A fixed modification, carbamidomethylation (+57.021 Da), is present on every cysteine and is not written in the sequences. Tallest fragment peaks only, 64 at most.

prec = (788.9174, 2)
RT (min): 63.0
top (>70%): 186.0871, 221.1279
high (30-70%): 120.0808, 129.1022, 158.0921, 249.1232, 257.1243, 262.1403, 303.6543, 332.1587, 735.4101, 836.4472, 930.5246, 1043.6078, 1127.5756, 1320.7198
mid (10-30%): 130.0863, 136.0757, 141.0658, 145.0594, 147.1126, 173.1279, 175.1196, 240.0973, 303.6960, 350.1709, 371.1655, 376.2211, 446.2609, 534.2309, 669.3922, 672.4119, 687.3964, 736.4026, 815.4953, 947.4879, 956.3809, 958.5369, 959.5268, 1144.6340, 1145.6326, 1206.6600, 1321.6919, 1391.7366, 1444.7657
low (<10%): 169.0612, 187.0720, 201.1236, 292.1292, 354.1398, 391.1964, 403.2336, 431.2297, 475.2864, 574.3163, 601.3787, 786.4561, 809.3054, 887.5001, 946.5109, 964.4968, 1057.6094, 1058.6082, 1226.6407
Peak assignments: y1 +K 147.1126 | y2 +D 262.1403 | y4 +AL 446.2609 | y5 +Q 574.3163 | y6 +L 687.3964 | y7 +K 815.4953 | y8 +D 930.5246 | y9 +I 1043.6078 | y10 +Y 1206.6600 | y11 +N 1320.7198 | y12 +A 1391.7366 | b2 +NA 186.0871 | b3 +A 257.1243 | b4 +N 371.1655 | b5 +Y 534.2309 | y1-H2O 129.1022 | y1-NH3 130.0863 | y6-H2O 669.3922 | y13-H2O 1444.7657 | b2-NH3 169.0612 | b3-NH3 240.0973 | b4-NH3 354.1398 | a2 158.0921 | int NYI 391.1964 | Imm-Y 136.0757
Leading candidate: NAANYIDKLQALDK - very high
Modifications: none
Theoretical neutral mass: 1575.8257 Da
Share of listed intensity explained: 43%
Organism: Streptococcus mutans
Observed mass: 1575.820 Da
Stretches of unproven order: N1-A2, A11-L12

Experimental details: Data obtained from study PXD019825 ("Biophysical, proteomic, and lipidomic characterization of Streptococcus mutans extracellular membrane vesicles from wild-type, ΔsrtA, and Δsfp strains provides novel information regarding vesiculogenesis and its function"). Species sampled: Streptococcus mutans serotype C. The sample: material: cytoplasmic membrane; medium: Terleckyj defined medium; genotype: wild type. Proteins were digested with trypsin. Instrument of acquisition: Q Exactive HF.